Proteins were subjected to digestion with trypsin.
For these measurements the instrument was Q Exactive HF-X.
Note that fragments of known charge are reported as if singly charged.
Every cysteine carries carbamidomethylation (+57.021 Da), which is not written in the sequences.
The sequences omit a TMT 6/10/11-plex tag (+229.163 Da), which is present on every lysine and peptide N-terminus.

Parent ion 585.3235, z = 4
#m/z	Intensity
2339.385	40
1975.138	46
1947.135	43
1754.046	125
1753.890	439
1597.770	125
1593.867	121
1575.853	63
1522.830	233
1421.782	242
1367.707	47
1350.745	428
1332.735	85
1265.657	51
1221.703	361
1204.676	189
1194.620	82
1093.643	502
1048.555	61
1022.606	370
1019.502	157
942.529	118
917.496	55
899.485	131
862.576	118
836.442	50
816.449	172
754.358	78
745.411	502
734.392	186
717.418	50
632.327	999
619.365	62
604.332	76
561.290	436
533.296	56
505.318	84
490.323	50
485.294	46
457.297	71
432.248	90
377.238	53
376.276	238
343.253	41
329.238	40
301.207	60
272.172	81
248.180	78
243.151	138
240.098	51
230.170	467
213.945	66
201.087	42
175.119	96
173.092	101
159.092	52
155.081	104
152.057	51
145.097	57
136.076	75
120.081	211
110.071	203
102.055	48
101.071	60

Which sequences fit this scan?
AMEALATAEQACKEK
Probability correct: 99%

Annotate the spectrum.
imm Q: 101.07
imm E: 102.06
internal AT-CO: 145.10
internal AT-H2O: 155.08
internal AT: 173.09
internal EA: 201.09
tag ion: 230.17
b1: 301.21
y1: 376.28
b2: 432.25
y2: 505.32
a3: 533.30
b3: 561.29
a4: 604.33
b4: 632.33
a5: 717.42
b5: 745.41
b6: 816.45
y3: 862.58
b7-H2O: 899.49
b7: 917.50
y4: 1022.61
y5: 1093.64
y6-NH3: 1204.68
y6: 1221.70
y7-H2O: 1332.74
y7: 1350.75
y8: 1421.78
y9: 1522.83
y10-H2O: 1575.85
y10: 1593.87

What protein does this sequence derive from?
Ribosome-binding protein 1 (RRBP1, Q9P2E9), residues 1027 to 1041.

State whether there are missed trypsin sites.
1, C-terminal to K13.

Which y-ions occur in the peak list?
y1, y2, y3, y4, y5, y6, y7, y8, y9 and y10.